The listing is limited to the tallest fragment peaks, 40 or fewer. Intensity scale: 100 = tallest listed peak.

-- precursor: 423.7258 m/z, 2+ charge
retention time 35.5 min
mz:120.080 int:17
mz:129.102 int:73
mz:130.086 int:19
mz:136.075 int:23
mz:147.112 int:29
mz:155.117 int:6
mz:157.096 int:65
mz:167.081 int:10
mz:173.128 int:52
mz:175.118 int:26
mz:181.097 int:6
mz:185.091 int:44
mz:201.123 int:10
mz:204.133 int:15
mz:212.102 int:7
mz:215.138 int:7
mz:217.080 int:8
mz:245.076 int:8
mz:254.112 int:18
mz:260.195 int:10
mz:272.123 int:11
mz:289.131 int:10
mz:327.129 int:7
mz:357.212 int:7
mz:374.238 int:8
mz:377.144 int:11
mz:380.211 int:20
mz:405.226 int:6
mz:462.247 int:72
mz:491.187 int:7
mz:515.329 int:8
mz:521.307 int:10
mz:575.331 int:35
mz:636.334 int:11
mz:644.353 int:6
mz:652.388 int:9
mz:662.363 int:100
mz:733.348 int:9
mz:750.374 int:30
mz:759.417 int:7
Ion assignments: a(2) 157.096, b(2)-H2O 167.081, int. SL-CO 173.128, y(1) 175.118, b(2) 185.091, int. SL 201.123, b(3)-H2O 254.112, b(3) 272.123, y(2)-NH3 289.131, int. SLGV 357.212, y(7) 2+ 380.211, y(3) 405.226, y(4) 462.247, y(5) 575.331, y(6)-H2O 644.353, y(6) 662.363, y(7) 759.417
Top candidate: SPSLGVMR [firm, 99%]
Modified residues: none; Formula: C35H63N11O11S; Bond coverage: 6 of 7; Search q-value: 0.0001; From protein: Fructosamine-3-kinase (Fn3k, Q9ER35); Observed mass: 845.437 Da; Residues whose order the peaks leave open: V6-M7

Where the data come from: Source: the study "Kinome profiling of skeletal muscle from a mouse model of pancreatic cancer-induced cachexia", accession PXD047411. Species sampled: Mus musculus. Experimental condition: strain: C57BL/6J; material: quadriceps muscle; extract: multiplexed kinase inhibitor bead enrichment. enzyme=trypsin. Instrument: Q Exactive HF; fragmentation: HCD.